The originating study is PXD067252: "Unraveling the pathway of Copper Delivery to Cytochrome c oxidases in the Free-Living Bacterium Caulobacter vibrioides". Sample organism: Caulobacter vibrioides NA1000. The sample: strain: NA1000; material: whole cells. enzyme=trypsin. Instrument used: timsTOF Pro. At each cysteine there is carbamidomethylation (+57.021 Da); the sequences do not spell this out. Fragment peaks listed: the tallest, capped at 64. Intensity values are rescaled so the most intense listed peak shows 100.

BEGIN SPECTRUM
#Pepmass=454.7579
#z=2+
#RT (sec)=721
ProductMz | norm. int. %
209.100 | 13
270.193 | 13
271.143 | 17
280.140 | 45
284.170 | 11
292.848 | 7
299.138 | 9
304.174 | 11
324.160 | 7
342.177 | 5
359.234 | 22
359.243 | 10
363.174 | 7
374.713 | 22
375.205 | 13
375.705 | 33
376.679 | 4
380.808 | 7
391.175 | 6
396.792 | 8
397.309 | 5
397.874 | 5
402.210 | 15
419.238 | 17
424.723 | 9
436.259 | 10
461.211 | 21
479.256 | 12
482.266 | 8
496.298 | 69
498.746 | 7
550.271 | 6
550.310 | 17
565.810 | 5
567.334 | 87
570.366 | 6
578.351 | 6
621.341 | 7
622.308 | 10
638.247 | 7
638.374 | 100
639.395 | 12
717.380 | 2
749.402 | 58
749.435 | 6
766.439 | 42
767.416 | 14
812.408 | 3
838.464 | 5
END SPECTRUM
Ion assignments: {"y3": 359.243, "y4": 496.298, "y5": 567.334, "y5(2+)": 284.170, "y6": 638.374, "y7": 766.439, "y8(2+)": 419.238, "b3": 271.143, "b4": 342.177, "b6": 550.271, "y2-H2O": 270.193, "y5-NH3": 550.310, "y6-NH3": 621.341, "y7-NH3": 749.402, "y7-NH3(2+)": 375.205, "b8-NH3": 717.380, "internal-AAH": 280.140}
Hits:
1. AAQAAHALR | 0.99
Molecular formula: C38H65N15O11
Calculated monoisotopic mass: 907.4988 Da
Bond coverage: 6 of 8
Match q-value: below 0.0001
From protein: Long-chain-fatty-acid--CoA ligase (CCNA_00192, A0A0H3C3Z8)
Neutral mass: 907.501 Da